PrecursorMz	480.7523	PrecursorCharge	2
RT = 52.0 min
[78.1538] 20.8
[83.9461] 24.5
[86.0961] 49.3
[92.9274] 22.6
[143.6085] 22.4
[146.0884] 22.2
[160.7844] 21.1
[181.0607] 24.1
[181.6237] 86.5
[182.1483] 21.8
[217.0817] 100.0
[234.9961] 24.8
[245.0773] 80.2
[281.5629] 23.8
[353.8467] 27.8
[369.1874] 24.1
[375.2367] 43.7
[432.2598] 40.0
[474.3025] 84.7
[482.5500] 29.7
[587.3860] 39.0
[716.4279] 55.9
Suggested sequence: DEEIVSLR [99%]
Mods: none; Chemical formula: C40H69N11O16; Calculated mass: 959.4924 Da; Error: -2.4 ppm; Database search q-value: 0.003; Neutral mass: 959.490 Da
Peak annotations: {"86.0961": "L/I immonium", "217.0817": "a2", "245.0773": "b2", "375.2367": "y3", "474.3025": "y4", "587.3860": "y5", "716.4279": "y6"}

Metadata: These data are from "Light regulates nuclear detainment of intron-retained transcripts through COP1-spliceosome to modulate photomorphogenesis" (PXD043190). The sample was taken from Arabidopsis thaliana. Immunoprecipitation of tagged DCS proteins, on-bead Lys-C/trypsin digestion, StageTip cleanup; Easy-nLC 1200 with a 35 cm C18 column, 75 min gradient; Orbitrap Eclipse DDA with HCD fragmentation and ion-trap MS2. Sample conditions: genotype: DCS2 overexpression (YFP tag); treatment: immunoprecipitation bait DCS2 (YFP tag). Enzymatic digestion was performed using trypsin. The data were collected using HCD fragmentation.